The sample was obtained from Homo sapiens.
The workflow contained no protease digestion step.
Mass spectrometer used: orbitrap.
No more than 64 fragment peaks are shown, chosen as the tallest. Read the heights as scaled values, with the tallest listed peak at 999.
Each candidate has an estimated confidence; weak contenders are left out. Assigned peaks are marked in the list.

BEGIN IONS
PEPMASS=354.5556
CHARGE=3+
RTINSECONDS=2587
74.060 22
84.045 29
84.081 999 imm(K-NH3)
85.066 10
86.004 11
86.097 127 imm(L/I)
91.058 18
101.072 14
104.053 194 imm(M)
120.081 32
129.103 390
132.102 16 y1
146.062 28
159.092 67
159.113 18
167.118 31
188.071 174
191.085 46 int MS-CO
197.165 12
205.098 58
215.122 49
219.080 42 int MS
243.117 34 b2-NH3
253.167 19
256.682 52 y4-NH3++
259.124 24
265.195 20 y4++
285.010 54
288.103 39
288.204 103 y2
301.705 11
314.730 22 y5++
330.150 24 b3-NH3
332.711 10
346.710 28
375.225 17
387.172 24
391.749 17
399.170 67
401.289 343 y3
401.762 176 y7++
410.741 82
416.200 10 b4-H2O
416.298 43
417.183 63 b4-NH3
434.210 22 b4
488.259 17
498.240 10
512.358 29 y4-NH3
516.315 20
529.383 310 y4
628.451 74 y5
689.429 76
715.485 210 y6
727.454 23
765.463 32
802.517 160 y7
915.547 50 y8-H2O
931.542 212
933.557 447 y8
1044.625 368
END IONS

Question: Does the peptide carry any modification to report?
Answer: No.

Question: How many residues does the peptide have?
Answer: The peptide has 9 residues.

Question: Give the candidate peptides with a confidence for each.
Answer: KMSSVKLRL
How sure: 99%
Other contenders: none